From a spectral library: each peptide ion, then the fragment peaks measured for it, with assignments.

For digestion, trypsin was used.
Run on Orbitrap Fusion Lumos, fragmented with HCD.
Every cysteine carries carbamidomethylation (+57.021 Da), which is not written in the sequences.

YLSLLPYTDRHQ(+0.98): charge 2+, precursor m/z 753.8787
[129.101,13],
[136.075,89] (immonium Y),
[173.127,19] (LS-CO internal),
[183.148,17] (LP-CO internal),
[201.122,39] (LS internal),
[211.143,11] (LP internal),
[249.158,161] (a2),
[269.184,11],
[277.153,142] (b2),
[296.195,50] (LSL-H2O internal),
[312.189,10],
[314.206,70] (LSL internal),
[317.220,17],
[345.215,18],
[346.174,152] (b3-H2O),
[364.185,139] (b3),
[390.237,14],
[414.235,11],
[427.290,16] (LSLL internal),
[431.263,39],
[432.247,24],
[441.218,57] (y3),
[449.273,45] (a4),
[459.206,85] (y7(2+)),
[459.257,132] (b4-H2O),
[477.268,60] (b4),
[515.748,21] (y8(2+)),
[545.330,15],
[556.245,11] (y4),
[562.357,32] (a5),
[572.341,13] (b5-H2O),
[590.350,12] (b5),
[633.296,36] (PYTDR internal),
[657.292,31] (y5),
[770.352,38] (PYTDRH internal),
[788.362,19],
[820.352,38] (y6),
[840.549,13],
[873.377,10],
[899.395,33] (y7-H2O),
[900.382,34] (y7-NH3),
[917.404,1000] (y7),
[1030.488,153] (y8),
[1143.571,47] (y9),
[1230.602,170] (y10)
Probability correct: 95%

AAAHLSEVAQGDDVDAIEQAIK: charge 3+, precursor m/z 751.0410
[170.124,62],
[181.610,130],
[193.431,69],
[195.310,66],
[198.695,65],
[200.102,185] (AQ internal),
[219.635,63],
[240.096,81],
[288.081,141] (GDD internal),
[322.481,70],
[330.040,74],
[330.127,73] (DDV internal),
[331.232,109] (y3),
[351.175,162] (b4),
[369.565,84],
[416.139,169] (QGDD internal),
[437.267,85],
[459.291,81] (y4),
[464.260,268] (b5),
[487.174,103],
[551.289,111] (b6),
[570.320,82] (y5-H2O),
[588.332,296] (y5),
[628.287,134],
[662.326,167] (b7-H2O),
[680.333,594] (b7),
[701.415,269] (y6),
[761.387,116] (b8-H2O),
[772.451,282] (y7),
[779.399,1000] (b8),
[850.436,575] (b9),
[887.477,946] (y8),
[978.492,222] (b10),
[986.544,182] (y9),
[1101.568,248] (y10),
[1256.577,98],
[1265.563,240] (b13),
[1273.616,361] (y12)
Probability correct: 99%

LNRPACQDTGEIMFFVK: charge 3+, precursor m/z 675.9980
[159.075,74] (TG internal),
[183.111,99],
[215.138,146],
[228.133,94] (b2),
[244.091,75] (QD internal),
[246.180,316] (y2),
[271.150,84] (NR internal),
[279.115,150] (MF internal),
[285.177,82],
[288.117,102] (TGE internal),
[289.094,72] (CQ internal),
[295.142,94] (FF internal),
[300.154,126] (GEI internal),
[342.682,104],
[343.231,86],
[356.680,101] (b6(2+)),
[365.192,75],
[384.233,602] (b3),
[393.248,431] (y3),
[404.121,82] (CQD internal),
[420.708,121] (b7(2+)),
[426.182,235] (MFF internal),
[440.284,124],
[478.222,123] (b8(2+)),
[524.328,174] (a5),
[525.252,71] (MFFV internal),
[528.745,181] (b9(2+)),
[535.295,121] (b5-NH3),
[537.337,247],
[540.315,539] (y4),
[552.322,595] (b5),
[571.273,91],
[572.211,174] (PACQD internal),
[599.268,78],
[612.771,126] (b11-H2O(2+)),
[616.292,103],
[617.321,75],
[621.343,214],
[621.777,84] (b11(2+)),
[635.299,102],
[671.355,759] (y5),
[684.357,153] (a6),
[712.352,441] (b6),
[728.310,133],
[784.438,697] (y6),
[812.415,87] (a7),
[825.329,75],
[835.403,73],
[840.410,274] (b7),
[842.353,217],
[899.927,74] (y15(2+)),
[913.478,292] (y7),
[938.409,73] (b8-NH3),
[948.439,154] (y16-NH3(2+)),
[955.434,574] (b8),
[957.447,246],
[970.501,1000] (y8),
[1071.547,473] (y9),
[1113.504,117] (b10),
[1168.564,92] (y10-H2O),
[1186.574,261] (y10),
[1224.525,75] (b11-H2O),
[1240.595,77],
[1242.546,302] (b11)
Probability correct: 99%

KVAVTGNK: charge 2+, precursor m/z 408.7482
[98.709,47],
[103.237,49],
[104.043,52],
[109.765,51],
[113.011,68],
[113.166,55],
[115.495,65],
[125.751,65],
[129.101,1000] (y1-H2O),
[139.850,67],
[157.156,70],
[171.111,114],
[183.148,206],
[183.550,76],
[194.320,84],
[198.413,75],
[217.365,88],
[226.117,120],
[239.405,89],
[244.129,92] (y2-NH3),
[261.154,170] (y2),
[314.904,86],
[318.176,218] (y3),
[332.855,87],
[348.211,86],
[394.854,81],
[419.222,480] (y4),
[464.817,105],
[518.291,143] (y5),
[570.711,95],
[589.327,562] (y6),
[688.399,143] (y7),
[755.679,106]
Probability correct: 99%

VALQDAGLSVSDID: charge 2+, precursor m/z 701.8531
[143.117,107] (a2),
[159.112,237] (SV-CO internal),
[171.112,306] (b2),
[187.107,254] (SV internal),
[201.122,462] (LS internal),
[203.065,222] (SD internal),
[229.117,213] (y2-H2O),
[240.133,118],
[242.148,346] (LQ internal),
[244.092,205] (QD internal),
[247.127,957] (y2),
[256.127,187],
[270.143,250],
[284.123,122] (VSD-H2O internal),
[284.196,115] (b3),
[286.138,104],
[301.222,114],
[302.133,212] (VSD internal),
[316.149,336] (SDI internal),
[339.201,152],
[357.175,402] (LQD internal),
[371.155,274],
[384.259,124] (a4),
[385.170,255],
[387.221,131] (LSVS internal),
[389.165,312] (SVSD internal),
[410.237,124],
[412.252,260] (b4),
[419.225,423],
[428.210,142] (ALQD internal),
[449.186,145] (y4),
[452.286,102],
[456.244,180],
[457.239,166],
[468.205,154],
[485.234,138],
[499.250,132],
[509.269,156] (b5-H2O),
[525.264,146],
[527.280,473] (b5),
[539.243,127],
[580.306,135] (b6-H2O),
[598.319,183] (b6),
[612.294,106],
[640.363,197],
[653.325,150],
[655.337,508] (b7),
[667.334,126],
[669.352,274],
[724.359,227],
[740.424,209] (a8),
[768.421,442] (b8),
[775.414,104],
[823.426,162],
[837.441,1000] (b9-H2O),
[855.452,443] (b9),
[903.452,135],
[904.456,152],
[936.512,155] (b10-H2O),
[954.527,110] (b10),
[1138.567,114] (b12-H2O),
[1143.559,143],
[1156.578,196] (b12),
[1171.551,291]
Probability correct: 99%